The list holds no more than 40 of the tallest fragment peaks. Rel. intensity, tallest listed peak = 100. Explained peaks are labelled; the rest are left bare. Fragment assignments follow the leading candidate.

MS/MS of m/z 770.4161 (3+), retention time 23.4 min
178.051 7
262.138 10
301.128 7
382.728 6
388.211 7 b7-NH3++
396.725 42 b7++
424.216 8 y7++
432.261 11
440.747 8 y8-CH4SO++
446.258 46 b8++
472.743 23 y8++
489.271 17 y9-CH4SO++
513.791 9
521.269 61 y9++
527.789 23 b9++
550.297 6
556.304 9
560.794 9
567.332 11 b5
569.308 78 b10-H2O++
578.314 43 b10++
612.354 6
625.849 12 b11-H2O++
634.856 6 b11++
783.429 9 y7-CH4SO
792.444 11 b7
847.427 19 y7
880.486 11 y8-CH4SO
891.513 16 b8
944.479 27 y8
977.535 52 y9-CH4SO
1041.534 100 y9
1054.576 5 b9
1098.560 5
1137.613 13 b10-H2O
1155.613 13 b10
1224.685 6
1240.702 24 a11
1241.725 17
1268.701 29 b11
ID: (+57.02)-GRPKAPQVYTIPPPKEQM(+15.99)AK
ID confidence: 0.20
Runners-up: GRPK(+57.02)APQVYTIPPPKEQM(+15.99)AK 0.15
The fragments leave the site open.
Measured neutral mass: 2308.226 Da

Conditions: Digestion enzyme: trypsin. The measurements used Q Exactive as the mass spectrometer and HCD for fragmentation.